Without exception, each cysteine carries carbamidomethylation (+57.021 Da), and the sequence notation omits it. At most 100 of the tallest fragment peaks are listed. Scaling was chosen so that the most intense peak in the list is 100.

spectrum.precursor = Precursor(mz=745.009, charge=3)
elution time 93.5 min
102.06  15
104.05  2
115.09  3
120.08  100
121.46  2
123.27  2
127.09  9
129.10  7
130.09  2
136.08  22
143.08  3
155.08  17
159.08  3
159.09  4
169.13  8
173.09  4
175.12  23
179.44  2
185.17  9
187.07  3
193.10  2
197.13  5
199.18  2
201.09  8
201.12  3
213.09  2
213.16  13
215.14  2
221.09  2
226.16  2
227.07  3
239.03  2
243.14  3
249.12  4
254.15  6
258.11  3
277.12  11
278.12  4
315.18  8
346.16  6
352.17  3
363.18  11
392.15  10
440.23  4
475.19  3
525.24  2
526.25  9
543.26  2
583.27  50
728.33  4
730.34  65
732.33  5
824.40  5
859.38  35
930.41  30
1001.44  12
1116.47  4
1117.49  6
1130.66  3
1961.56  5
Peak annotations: 102.06: immonium E; 104.05: immonium M; 115.09: internal AA-CO; 120.08: immonium F; 127.09: a2; 136.08: immonium Y; 143.08: internal AA; 155.08: b2; 159.08: internal DA-CO; 159.09: immonium W; 169.13: internal PV-CO; 173.09: internal AE-CO; 175.12: y1; 187.07: internal DA; 193.10: internal GY-CO; 197.13: internal PV; 201.09: internal AE; 201.12: internal SL; 221.09: internal GY; 226.16: a3; 249.12: internal FE-CO; 254.15: b3; 258.11: internal DAA; 277.12: internal FE; 278.12: internal GYG; 346.16: y3-NH3; 363.18: y3; 392.15: internal FED; 440.23: b4; 475.19: internal WSNS; 526.25: y4; 583.27: y5; 728.33: b7; 730.34: y6; 824.40: b8-NH3; 859.38: y7; 930.41: y8; 1001.44: y9; 1116.47: y10; 1117.49: y10 isotope
Rank 1: GPVWSNSLFEDAAEFGYGMR
Estimated probability: 99%
Molecular formula: C101H141N25O31S
Share of listed intensity explained: 86%
Bonds covered: 13 of 19
Protein match: Pyruvate:ferredoxin (Flavodoxin) oxidoreductase (HMPREF9195_00206, A0AA87NRN2)
Residues: 875-894
Stretches of unproven order: G1-P2, S5-S7, L8-E10, G18-M19

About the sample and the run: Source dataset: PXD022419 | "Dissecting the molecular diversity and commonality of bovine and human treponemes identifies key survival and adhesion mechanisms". Recorded for this sample: organism: Treponema sp. T19; material: cell pellet. The digesting enzyme was trypsin. The experiment used Q Exactive as its mass spectrometer.